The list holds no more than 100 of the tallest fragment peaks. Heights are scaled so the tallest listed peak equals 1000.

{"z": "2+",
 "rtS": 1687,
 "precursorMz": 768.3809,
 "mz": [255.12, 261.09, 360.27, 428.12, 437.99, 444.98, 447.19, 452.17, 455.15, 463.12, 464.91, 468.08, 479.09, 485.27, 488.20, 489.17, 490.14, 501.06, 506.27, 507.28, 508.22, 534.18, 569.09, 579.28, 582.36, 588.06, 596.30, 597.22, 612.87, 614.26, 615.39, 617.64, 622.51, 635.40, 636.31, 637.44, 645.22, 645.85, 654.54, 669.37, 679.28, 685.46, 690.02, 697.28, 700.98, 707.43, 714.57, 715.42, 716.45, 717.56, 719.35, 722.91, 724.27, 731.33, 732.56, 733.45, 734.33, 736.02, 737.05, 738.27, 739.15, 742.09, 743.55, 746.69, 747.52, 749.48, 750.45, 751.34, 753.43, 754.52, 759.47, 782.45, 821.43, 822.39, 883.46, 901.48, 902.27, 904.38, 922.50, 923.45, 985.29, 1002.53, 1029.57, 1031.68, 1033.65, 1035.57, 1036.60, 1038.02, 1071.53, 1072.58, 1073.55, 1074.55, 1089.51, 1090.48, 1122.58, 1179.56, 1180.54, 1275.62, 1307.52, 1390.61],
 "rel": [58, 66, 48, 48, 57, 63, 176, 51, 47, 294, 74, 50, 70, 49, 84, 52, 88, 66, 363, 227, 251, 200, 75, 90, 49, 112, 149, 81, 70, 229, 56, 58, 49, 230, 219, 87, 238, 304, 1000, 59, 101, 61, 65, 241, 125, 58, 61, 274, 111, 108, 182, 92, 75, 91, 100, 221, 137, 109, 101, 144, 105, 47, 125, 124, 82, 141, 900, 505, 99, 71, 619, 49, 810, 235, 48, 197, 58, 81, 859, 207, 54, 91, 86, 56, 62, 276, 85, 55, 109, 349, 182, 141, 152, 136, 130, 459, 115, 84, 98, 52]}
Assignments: y2+ (261.09) | y3+ (360.27) | y4+ (447.19) | y5+ (534.18) | b6-H2O+ (596.30) | b6+ (614.26) | b6+ isotope (615.39) | y6+ (635.40) | y13++ (654.54) | b7+ (715.42) | b7+ isotope (716.45) | precursor-H2O++ (759.47) | y8+ (821.43) | y8+ isotope (822.39) | b9-H2O+ (883.46) | b9+ (901.48) | y9+ (922.50) | y9+ isotope (923.45) | b10+ (1002.53) | y10+ (1035.57) | y10+ isotope (1036.60) | b11-H2O+ (1071.53) | b11+ (1089.51) | y11+ (1122.58) | y12+ (1179.56) | y12+ isotope (1180.54) | b13+ (1275.62)
Likeliest peptide: VEQGSLTGETSSVNK [0.99]
Modifications: none | Formula: C62H106N18O27 | Explained intensity: 43% | Precursor neutral mass: 1534.747 Da | Order taken from the database: V1-E2, G8-E9, N14-K15

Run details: Digestion: trypsin. The peptide ions were fragmented by CID. Fragment m/z values are accurate only to about 0.5.